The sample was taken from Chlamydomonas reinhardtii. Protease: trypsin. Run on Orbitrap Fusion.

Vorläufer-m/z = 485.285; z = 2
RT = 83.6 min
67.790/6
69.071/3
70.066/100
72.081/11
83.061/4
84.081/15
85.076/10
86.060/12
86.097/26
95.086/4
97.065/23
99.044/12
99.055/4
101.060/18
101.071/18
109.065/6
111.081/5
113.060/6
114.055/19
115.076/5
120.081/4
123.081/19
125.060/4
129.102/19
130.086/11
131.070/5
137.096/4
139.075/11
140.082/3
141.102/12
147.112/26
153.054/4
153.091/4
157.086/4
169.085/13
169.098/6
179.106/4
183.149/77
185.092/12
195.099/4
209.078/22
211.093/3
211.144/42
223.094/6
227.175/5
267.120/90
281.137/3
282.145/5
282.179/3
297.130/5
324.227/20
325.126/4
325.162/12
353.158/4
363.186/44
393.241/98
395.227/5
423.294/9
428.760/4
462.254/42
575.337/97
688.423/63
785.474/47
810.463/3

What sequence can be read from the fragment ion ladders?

Neutral mass 968.555 Da (precursor m/z 485.285, 2+).

y ladder from the C-terminus, baseline water + proton = 19.018:
y1 147.112: +128.094 = K
y3 363.186: +216.074 = a gap that fits D + T, or E + S (order open)
y4 462.254: +99.068 = V
y5 575.337: +113.083 = L/I
y6 688.423: +113.086 = L/I
y7 785.474: +97.051 = P
Going from the last y ion to the whole peptide (MH+): 184.09 = a gap that fits P + S (order open)

b series, N-terminal residue first, counted from a proton (1.007):
b1 114.055: +113.048 = A with the terminal +42.01
b2 185.092: +71.037 = A
b3 282.145: +97.053 = P
b4 395.227: +113.082 = L/I

These steps get as far as [+42.0106]-AAPLLV[216.074 Da]K, leaving the gaps open. Mass does not tell L from I, so L stands for either.

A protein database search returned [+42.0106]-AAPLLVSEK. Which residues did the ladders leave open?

216.074: SE, 216.075 by calculation
Whole peptide: calculated 968.554 Da, measured 968.555.

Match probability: 0.99
Fragment ions:
70.066	imm P
72.081	imm V
84.081	imm K-NH3
86.060	a1+
86.097	imm L/I
114.055	b1+
129.102	y1-H2O+
130.086	y1-NH3+
141.102	internal-AP-CO
147.112	y1+
169.098	internal-AP
183.149	internal-PL-CO
185.092	b2+
211.144	internal-PL
227.175	internal-LL
282.145	b3+
282.179	internal-APL
324.227	internal-PLL
363.186	y3+
393.241	y7++
395.227	b4+
423.294	internal-PLLV
428.760	y8++
462.254	y4+
575.337	y5+
688.423	y6+
785.474	y7+